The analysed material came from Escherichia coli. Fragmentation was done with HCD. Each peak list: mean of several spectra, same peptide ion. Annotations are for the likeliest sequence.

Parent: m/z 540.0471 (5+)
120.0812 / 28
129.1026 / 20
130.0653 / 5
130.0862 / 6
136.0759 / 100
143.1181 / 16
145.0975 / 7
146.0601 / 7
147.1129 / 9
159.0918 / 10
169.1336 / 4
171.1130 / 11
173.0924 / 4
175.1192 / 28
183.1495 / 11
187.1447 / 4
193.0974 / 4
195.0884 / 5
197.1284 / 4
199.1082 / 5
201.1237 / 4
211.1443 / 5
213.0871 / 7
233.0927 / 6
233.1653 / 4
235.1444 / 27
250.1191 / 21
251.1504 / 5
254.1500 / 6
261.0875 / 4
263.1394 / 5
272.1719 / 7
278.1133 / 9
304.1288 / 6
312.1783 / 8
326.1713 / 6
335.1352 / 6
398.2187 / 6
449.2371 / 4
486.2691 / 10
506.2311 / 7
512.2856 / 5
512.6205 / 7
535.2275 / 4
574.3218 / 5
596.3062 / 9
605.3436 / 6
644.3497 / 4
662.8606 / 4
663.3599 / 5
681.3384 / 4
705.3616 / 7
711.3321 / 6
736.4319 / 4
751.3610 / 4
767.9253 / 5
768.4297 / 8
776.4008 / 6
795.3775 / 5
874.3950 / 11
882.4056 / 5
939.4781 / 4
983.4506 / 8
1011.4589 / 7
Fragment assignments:
136.0759,immonium Y
175.1192,y1
120.0812,immonium F
235.1444,a2
874.3950,y6
159.0918,immonium W
596.3062,y4
312.1783,y2
1011.4589,y7
506.2311,y7 2+
213.0871,int. PD
398.2187,int. FIH
711.3321,y5
251.1504,int. IH
263.1394,b2
195.0884,int. HG
449.2371,y3
Assignment: YVFIHGPENPDETWHYDFHHR, 0.90
PTMs: none
Molecular formula: C126H162N34O34
Monoisotopic mass: 2695.1993 Da
Cleavages seen: 8 of 20
From protein: Uncharacterized protein YidR (yidR, P31455)
Position in protein: 87-107
Species: Escherichia coli